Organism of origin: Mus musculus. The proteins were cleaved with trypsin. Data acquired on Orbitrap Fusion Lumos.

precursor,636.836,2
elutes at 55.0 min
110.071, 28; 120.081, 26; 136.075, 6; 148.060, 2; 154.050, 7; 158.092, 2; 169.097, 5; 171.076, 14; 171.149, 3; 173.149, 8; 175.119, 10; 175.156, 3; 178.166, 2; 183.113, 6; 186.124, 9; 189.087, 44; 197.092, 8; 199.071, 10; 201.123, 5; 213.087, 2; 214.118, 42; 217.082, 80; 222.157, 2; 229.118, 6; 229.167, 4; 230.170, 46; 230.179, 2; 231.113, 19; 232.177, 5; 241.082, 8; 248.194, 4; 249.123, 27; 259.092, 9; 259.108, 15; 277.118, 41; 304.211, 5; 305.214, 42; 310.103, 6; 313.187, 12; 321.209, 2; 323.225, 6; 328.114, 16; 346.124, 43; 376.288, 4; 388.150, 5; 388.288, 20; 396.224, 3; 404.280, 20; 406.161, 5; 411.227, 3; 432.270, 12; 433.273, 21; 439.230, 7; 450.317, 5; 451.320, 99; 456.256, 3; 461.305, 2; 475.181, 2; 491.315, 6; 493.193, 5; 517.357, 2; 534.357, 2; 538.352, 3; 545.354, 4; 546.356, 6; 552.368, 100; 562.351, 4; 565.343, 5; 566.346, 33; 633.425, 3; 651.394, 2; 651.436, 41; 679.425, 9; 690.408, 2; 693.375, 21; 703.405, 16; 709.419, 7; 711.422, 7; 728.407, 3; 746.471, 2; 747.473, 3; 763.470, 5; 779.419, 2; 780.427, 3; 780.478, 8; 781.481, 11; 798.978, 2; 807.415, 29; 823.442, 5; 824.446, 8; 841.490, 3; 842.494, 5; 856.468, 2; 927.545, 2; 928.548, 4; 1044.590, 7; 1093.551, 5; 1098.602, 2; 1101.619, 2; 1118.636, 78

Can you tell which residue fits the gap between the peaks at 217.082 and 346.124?
The gap amounts to 129.042; the matching residue is glutamate (E) at residue mass 129.043.

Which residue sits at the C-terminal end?
The residue is lysine (K).

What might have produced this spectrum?
  SEEFEVTK[TMTpro] (very high)

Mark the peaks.
imm. F 120.081, a2+ 189.087, b2-H2O+ 199.071, b2+ 217.082, whole tag 305.214, b3-H2O+ 328.114, b3+ 346.124, internal EEF-H2O 388.150, internal EEF 406.161, y1+ 451.320, b4-H2O+ 475.181, b4+ 493.193, y2-H2O+ 534.357, y2+ 552.368, y3-H2O+ 633.425, y3+ 651.436, y4+ 780.478, y5+ 927.545

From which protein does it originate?
Myeloid-derived growth factor (Mydgf, Q9CPT4), residues 131 to 138.

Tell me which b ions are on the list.
b2, b3 and b4.

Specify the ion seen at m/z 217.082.
The peak at m/z 217.082 is assigned to b2+, which represents the first 2 residues (SE), charge 1+.